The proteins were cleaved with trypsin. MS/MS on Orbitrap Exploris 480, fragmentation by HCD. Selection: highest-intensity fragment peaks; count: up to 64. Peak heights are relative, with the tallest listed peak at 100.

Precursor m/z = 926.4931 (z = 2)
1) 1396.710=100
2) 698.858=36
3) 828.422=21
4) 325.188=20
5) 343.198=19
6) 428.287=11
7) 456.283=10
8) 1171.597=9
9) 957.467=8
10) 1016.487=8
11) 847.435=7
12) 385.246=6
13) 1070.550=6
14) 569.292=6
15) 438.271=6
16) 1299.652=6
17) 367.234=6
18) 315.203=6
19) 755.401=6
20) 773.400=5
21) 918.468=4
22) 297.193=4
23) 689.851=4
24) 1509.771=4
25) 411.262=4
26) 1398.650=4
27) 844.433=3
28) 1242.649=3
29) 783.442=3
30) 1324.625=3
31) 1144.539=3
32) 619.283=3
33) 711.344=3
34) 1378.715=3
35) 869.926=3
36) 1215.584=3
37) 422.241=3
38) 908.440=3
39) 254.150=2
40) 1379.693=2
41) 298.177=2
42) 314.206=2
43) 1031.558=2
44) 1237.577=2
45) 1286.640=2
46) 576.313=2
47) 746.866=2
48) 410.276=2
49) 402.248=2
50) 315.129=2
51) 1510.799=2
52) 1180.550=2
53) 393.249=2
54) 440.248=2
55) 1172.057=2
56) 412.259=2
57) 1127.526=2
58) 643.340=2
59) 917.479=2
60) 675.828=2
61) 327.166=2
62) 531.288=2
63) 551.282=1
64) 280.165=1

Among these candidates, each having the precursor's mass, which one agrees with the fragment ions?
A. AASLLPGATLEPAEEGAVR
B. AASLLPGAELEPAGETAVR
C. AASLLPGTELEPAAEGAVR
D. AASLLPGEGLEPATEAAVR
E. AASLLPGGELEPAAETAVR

Answer: A, AASLLPGATLEPAEEGAVR. The number of matched b and y ions is 12 for A, 9 for B, 10 for C, 8 for D and 8 for E.

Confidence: 99%
Ions assigned: 314.206 int SLL; 315.203 a4; 325.188 b4-H2O; 327.166 int PGAT; 343.198 b4; 385.246 int ASLL; 402.248 y4; 411.262 int SLLP; 428.287 a5; 438.271 b5-H2O; 440.248 int PGATL; 456.283 b5; 531.288 y5; 569.292 int PGATLE; 689.851 y14-H2O++; 698.858 y14++; 755.401 y15++; 828.422 y8; 957.467 y9; 1070.550 y10; 1171.597 y11; 1299.652 y13; 1379.693 y14-NH3; 1396.710 y14
Probable second peptide in the scan: KYNVAPVSSPIEVQYAIAPGTAM[Oxidation]VQK/3 at m/z 926.49, with 576.313 b5; 847.435 y8; 918.468 y9; 1031.558 y10